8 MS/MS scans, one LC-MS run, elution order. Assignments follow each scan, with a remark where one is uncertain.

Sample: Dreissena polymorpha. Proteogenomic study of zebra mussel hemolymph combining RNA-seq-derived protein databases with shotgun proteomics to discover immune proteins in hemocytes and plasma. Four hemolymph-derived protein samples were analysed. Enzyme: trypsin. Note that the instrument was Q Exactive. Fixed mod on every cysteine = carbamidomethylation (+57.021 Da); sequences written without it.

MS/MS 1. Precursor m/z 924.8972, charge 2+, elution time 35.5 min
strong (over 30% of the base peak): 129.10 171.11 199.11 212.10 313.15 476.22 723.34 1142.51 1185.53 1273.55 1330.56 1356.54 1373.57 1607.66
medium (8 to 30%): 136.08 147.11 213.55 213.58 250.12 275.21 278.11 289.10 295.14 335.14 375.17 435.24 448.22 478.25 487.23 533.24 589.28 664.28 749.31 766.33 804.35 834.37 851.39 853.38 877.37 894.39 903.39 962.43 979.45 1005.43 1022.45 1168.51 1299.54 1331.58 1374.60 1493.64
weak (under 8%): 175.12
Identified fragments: 147.11 is y1, 478.25 is y3, 766.33 is y5, 894.39 is y6, 1022.45 is y7, 1185.53 is y8, 1373.57 is y10, 199.11 is b2, 313.15 is b3, 476.22 is b4, 533.24 is b5, 664.28 is b6, 129.10 is y1-H2O, 589.28 is y4-NH3, 749.31 is y5-NH3, 877.37 is y6-NH3, 1005.43 is y7-NH3, 1168.51 is y8-NH3, 1299.54 is y9-NH3, 1356.54 is y10-NH3, 295.14 is b3-H2O, 171.11 is a2, 448.22 is a4, 212.10 is internal PN, 250.12 is internal NY-CO, 278.11 is internal NY, 289.10 is internal QC, 335.14 is internal NYG, 375.17 is internal PNY, 136.08 is imm Y
Assignment: TPNYGMYQQCQCK(+43.01)K - possible
Observed mass: 1847.780 Da

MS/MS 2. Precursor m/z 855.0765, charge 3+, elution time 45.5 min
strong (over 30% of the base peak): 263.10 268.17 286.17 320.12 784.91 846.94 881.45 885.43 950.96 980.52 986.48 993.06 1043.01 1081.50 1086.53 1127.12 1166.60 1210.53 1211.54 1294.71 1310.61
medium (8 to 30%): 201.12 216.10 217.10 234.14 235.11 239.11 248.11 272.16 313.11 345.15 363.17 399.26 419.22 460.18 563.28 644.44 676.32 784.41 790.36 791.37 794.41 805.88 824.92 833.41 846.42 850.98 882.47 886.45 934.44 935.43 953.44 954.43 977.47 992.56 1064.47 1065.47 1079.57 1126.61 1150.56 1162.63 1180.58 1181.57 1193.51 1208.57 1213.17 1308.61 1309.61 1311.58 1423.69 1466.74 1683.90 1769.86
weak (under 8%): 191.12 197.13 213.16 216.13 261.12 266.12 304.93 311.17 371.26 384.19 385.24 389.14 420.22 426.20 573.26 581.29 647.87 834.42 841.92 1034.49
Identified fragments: 234.14 is y2, 581.29 is y5, 794.41 is y7, 881.45 is y8, 980.52 is y9, 1079.57 is y10, 1166.60 is y11, 1294.71 is y12, 1466.74 is y14, 784.41 is y15 2+, 841.92 is y16 2+, 1769.86 is y17, 885.43 is y17 2+, 950.96 is y18 2+, 986.48 is y19 2+, 1043.01 is y20 2+, 1086.53 is y21 2+, 1150.56 is y23 2+, 263.10 is b2, 320.12 is b3, 1208.57 is b24 2+, 216.13 is y2-H2O, 563.28 is y5-H2O, 833.41 is y16-NH3 2+, 977.47 is y19-H2O 2+, 1034.49 is y20-NH3 2+, 460.18 is b5-H2O, 573.26 is b6-H2O, 235.11 is a2, 201.12 is internal SI, 216.10 is internal GAS, 268.17 is internal SVV-H2O, 272.16 is internal ASI, 286.17 is internal SVV, 784.91 is y15 2+ isotope
Assignment: FDGASIAMSDTGDKSVVSGRPSYSK isolated at M+1 - confident
Elemental formula: C108H172N30O40S
Theoretical neutral mass: 2561.2068 Da
Bond coverage: 19 of 24
Observed mass: 2562.208 Da (M+1 peak)
Order taken from the database: F1-D2, G12-D13, G19-R20, P21-Y23

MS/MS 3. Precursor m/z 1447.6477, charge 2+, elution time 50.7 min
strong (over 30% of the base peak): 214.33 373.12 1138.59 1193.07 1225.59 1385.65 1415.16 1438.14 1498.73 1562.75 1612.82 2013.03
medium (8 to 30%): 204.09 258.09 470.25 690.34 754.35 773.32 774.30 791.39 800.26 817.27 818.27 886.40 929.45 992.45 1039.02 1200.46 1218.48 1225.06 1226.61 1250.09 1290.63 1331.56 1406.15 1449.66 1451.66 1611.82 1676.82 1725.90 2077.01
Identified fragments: 470.25 is y3, 754.35 is y5, 992.45 is y7, 1449.66 is y11, 1562.75 is y12, 818.27 is b8, 1218.48 is b12, 1331.56 is b13, 800.26 is b8-H2O, 1200.46 is b12-H2O, 1415.16 is precursor-CH4SO 2+, 1438.14 is precursor-H2O 2+
Assignment: GGSEN(+0.98)PCDGTEIILCSPIHTHM(+15.99)HWK isolated at M+1 - likely; else GGSENPCDGTEIILCSPIHTHM(+15.99)HWK isolated at M+2 - unlikely
The extra dalton could be deamidation or an isotope peak.
Observed mass: 2893.281 Da (M+1 peak)

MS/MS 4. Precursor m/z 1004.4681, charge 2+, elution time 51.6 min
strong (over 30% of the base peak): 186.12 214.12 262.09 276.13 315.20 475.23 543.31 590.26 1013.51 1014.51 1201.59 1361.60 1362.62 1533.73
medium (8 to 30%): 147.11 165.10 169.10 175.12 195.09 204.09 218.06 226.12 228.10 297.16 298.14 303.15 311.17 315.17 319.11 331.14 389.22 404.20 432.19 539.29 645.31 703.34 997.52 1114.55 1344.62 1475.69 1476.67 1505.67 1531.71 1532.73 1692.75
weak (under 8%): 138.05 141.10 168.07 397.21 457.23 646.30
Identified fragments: 147.11 is y1, 315.20 is y3, 475.23 is y4, 590.26 is y5, 703.34 is y6, 1013.51 is y9, 1114.55 is y10, 1201.59 is y11, 1361.60 is y12, 214.12 is b2, 315.17 is b3, 645.31 is b6, 1531.71 is b14, 1344.62 is y12-NH3, 297.16 is b3-H2O, 298.14 is b3-NH3, 186.12 is a2, 141.10 is internal PA-CO, 169.10 is internal PA, 218.06 is internal CG, 262.09 is internal TC, 311.17 is internal PNV, 319.11 is internal TCG, 331.14 is internal CGI, 432.19 is internal TCGI, 539.29 is internal PNVID, 1014.51 is y9 isotope, 1532.73 is b14 isotope, 1533.73 is b14 2nd isotope
Assignment: NVTCGICSTPNVIDCPAK isolated at M+2 - confident
Elemental formula: C81H136N24O29S3
Theoretical neutral mass: 2004.9067 Da
Bond coverage: 11 of 17
Observed mass: 2006.922 Da (M+2 peak)
Order taken from the database: N1-V2, C4-I6, P10-V12, P16-A17

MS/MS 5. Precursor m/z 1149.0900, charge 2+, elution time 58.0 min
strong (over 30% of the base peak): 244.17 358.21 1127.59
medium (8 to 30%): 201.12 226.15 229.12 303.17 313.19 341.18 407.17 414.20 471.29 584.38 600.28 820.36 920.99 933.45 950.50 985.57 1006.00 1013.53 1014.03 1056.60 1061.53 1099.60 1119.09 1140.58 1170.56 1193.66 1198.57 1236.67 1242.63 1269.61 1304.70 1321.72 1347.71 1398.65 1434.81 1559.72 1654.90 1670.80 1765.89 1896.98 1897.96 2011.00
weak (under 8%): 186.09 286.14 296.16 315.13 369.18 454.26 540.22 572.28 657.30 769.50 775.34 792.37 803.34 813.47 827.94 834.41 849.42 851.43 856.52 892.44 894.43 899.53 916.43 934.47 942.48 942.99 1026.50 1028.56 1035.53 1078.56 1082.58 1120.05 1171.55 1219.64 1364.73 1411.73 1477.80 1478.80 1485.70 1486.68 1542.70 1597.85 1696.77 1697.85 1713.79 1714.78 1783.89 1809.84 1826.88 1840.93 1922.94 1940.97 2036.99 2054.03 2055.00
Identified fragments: 244.17 is y2, 358.21 is y3, 471.29 is y4, 584.38 is y5, 899.53 is y8, 1028.56 is y9, 1099.60 is y10, 1236.67 is y11, 1364.73 is y12, 1477.80 is y13, 942.48 is y16 2+, 229.12 is b2, 286.14 is b3, 414.20 is b4, 600.28 is b5, 657.30 is b6, 820.36 is b7, 933.45 is b8, 1198.57 is b10, 1269.61 is b11, 1398.65 is b12, 1542.70 is b14, 1713.79 is b15, 1826.88 is b16, 2054.03 is b18, 226.15 is y2-H2O, 341.18 is y3-NH3, 454.26 is y4-NH3, 1082.58 is y10-NH3, 1219.64 is y11-NH3, 1347.71 is y12-NH3, 803.34 is b7-NH3, 916.43 is b8-NH3, 1696.77 is b15-NH3, 1809.84 is b16-NH3, 1922.94 is b17-NH3, 2036.99 is b18-NH3, 201.12 is a2, 572.28 is a5, 792.37 is a7, 1170.56 is a10, 1140.58 is precursor-NH3 2+, 186.09 is internal GQ, 315.13 is internal EGQ, 407.17 is internal WGY, 1478.80 is y13 isotope, 1714.78 is b15 isotope
Assignment: VEGQWGYIQHAESGK(+43.01)IINPK - probable
Elemental formula: C103H157N29O31
Theoretical neutral mass: 2296.1600 Da
Bond coverage: 16 of 19
Observed mass: 2296.165 Da
Order taken from the database: V1-E2, S13-G14, P19-K20

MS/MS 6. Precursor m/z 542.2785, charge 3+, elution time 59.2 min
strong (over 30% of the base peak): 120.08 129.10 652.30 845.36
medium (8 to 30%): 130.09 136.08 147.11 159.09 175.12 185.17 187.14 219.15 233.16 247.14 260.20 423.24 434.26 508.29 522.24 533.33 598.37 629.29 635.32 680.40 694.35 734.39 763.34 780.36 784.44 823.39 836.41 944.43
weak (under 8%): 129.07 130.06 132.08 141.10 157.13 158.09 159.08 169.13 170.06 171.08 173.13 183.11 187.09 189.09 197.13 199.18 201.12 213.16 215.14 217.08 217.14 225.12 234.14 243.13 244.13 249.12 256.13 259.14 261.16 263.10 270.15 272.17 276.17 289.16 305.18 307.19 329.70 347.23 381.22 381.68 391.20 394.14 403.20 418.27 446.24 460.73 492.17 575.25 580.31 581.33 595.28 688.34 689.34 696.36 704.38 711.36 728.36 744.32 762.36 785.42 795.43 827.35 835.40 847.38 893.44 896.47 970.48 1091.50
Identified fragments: 147.11 is y1, 260.20 is y2, 347.23 is y3, 434.26 is y4, 533.33 is y5, 680.40 is y6, 704.38 is y12 2+, 217.08 is b2, 845.36 is b7, 944.43 is b8, 1091.50 is b9, 129.10 is y1-H2O, 130.09 is y1-NH3, 827.35 is b7-H2O, 189.09 is a2, 120.08 is imm F
Assignment: TDLREDDVFVSSLK isolated at M+1 - confident
Elemental formula: C70H114N18O26
Theoretical neutral mass: 1622.8152 Da
Bond coverage: 8 of 13
Observed mass: 1623.814 Da (M+1 peak)
Order taken from the database: T1-D2, L3-D7

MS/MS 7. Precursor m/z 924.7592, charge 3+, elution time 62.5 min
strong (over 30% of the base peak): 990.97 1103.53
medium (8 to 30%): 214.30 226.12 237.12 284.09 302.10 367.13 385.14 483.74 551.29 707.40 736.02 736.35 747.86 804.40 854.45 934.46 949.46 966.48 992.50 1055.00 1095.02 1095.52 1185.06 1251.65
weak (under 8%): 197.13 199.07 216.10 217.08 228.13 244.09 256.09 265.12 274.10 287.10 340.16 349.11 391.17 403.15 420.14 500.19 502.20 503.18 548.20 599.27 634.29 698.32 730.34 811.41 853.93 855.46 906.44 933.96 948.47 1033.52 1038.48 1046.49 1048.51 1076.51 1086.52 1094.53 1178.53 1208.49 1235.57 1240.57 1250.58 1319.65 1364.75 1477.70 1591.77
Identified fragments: 551.29 is y4, 707.40 is y5, 966.48 is y8, 483.74 is y8 2+, 634.29 is y10 2+, 698.32 is y11 2+, 747.86 is y12 2+, 804.40 is y13 2+, 853.93 is y14 2+, 933.96 is y15 2+, 990.97 is y16 2+, 1055.00 is y17 2+, 1103.53 is y18 2+, 1185.06 is y19 2+, 1235.57 is y20 2+, 302.10 is b3, 403.15 is b4, 948.47 is y8-H2O, 949.46 is y8-NH3, 1477.70 is y12-NH3, 1046.49 is y17-NH3 2+, 1094.53 is y18-H2O 2+, 1095.02 is y18-NH3 2+, 284.09 is b3-H2O, 385.14 is b4-H2O, 548.20 is b5-H2O, 274.10 is a3, 199.07 is internal DT-H2O, 217.08 is internal DT, 226.12 is internal PQ, 228.13 is internal VQ, 237.12 is internal TY-CO, 265.12 is internal TY, 340.16 is internal PQN, 500.19 is internal PQNC, 934.46 is y15 2+ isotope, 1095.52 is y18-NH3 2+ isotope
Assignment: EGDTYPQNCVIVQWDSGDRNVYR isolated at M+1 - confident
Elemental formula: C118H175N35O41S
Theoretical neutral mass: 2770.2405 Da
Bond coverage: 14 of 22
Observed mass: 2771.256 Da (M+1 peak)
Order taken from the database: E1-D3, W14-D15, S16-D18, N20-R23

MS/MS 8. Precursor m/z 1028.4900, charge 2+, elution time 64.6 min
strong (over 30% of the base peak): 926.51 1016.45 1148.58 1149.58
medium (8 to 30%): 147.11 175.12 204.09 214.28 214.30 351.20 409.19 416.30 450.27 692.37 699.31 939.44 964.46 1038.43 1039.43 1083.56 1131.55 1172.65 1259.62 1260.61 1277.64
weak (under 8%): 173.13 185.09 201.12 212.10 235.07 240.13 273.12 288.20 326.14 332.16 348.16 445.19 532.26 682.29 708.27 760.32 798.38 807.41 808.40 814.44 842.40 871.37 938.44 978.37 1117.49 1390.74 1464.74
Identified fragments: 147.11 is y1, 351.20 is y3, 450.27 is y4, 692.37 is y6, 807.41 is y7, 938.44 is y8, 1148.58 is y10, 273.12 is b4, 1131.55 is y10-NH3, 1259.62 is y11-NH3, 326.14 is b5-H2O, 760.32 is b9-H2O, 842.40 is b10-CH4SO, 348.16 is internal SM(+15.99)L, 699.31 is internal PLMDNQ, 939.44 is y8 isotope, 1149.58 is y10 isotope, 1260.61 is y11-NH3 isotope
Assignment: AGGSASSM(+15.99)LQPLMDNQVGFK isolated at M+2 - probable
Elemental formula: C86H140N24O30S2
Theoretical neutral mass: 2052.9609 Da
Bond coverage: 8 of 19
Observed mass: 2054.965 Da (M+2 peak)
Order taken from the database: A1-S4, A5-Q10, P11-L12, N15-Q16, G18-F19